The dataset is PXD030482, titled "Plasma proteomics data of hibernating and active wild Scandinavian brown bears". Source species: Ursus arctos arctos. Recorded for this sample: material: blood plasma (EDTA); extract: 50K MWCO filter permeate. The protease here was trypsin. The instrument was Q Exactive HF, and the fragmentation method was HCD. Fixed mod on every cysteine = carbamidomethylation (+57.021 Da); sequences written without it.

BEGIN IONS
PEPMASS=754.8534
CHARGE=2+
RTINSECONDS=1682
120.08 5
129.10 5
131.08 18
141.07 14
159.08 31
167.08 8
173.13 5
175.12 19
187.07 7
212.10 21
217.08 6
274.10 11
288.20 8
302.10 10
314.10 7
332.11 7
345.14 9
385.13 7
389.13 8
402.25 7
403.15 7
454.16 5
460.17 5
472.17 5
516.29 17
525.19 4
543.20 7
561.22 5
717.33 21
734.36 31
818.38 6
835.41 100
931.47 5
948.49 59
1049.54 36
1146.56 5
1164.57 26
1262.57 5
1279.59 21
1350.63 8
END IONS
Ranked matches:
1. ASADDTLTW(diox)NNLR: high
PTMs: dioxidation on W9; Chemical formula: C62H97N19O25; Precursor mass error: +1.3 ppm; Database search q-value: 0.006; Precursor neutral mass: 1507.692 Da
Marked peaks:
a2+: 131.08
b2-H2O+: 141.07
b2+: 159.08
y1+: 175.12
internal AD: 187.07
b3-H2O+: 212.10
internal DT: 217.08
internal SAD: 274.10
y2+: 288.20
internal ADD: 302.10
internal DDT-H2O: 314.10
internal DDT: 332.11
b4+: 345.14
internal SADD: 389.13
y3+: 402.25
internal ADDT: 403.15
b5+: 460.17
y4+: 516.29
b6-H2O+: 543.20
b6+: 561.22
y5-NH3+: 717.33
y5+: 734.36
y6-NH3+: 818.38
y6+: 835.41
y7-NH3+: 931.47
y7+: 948.49
y8+: 1049.54
y9-H2O+: 1146.56
y9+: 1164.57
y10-NH3+: 1262.57
y10+: 1279.59
y11+: 1350.63